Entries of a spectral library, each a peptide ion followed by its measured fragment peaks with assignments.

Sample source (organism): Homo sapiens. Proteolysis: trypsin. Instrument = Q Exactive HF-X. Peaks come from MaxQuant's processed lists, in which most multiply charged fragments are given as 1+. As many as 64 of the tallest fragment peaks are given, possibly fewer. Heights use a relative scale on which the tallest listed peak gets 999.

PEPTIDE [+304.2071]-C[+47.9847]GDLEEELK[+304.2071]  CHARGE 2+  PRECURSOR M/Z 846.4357
179.17 13
230.17 52
232.18 13
233.18 23
305.21 223 cleaved tag
347.25 24
348.26 999
374.24 131
388.29 28
404.28 15
431.26 181
433.27 24
451.32 265 y1
456.21 61 b1
513.23 84 b2
546.29 42
564.40 115 y2
598.39 42
627.25 11
628.26 442 b3
675.44 18 y3-18
693.45 84 y3
713.35 10 a4
741.34 21 b4
772.41 13
804.48 21 y4-18
805.45 13
822.49 113 y4
837.50 14
870.38 13 b5
933.52 35 y5-18
951.53 96 y5
1011.53 14
1064.62 62 y6
1179.64 21 y7
1218.66 22 y8-18
1236.67 119 y8
1591.89 13
Assignment confidence: 90%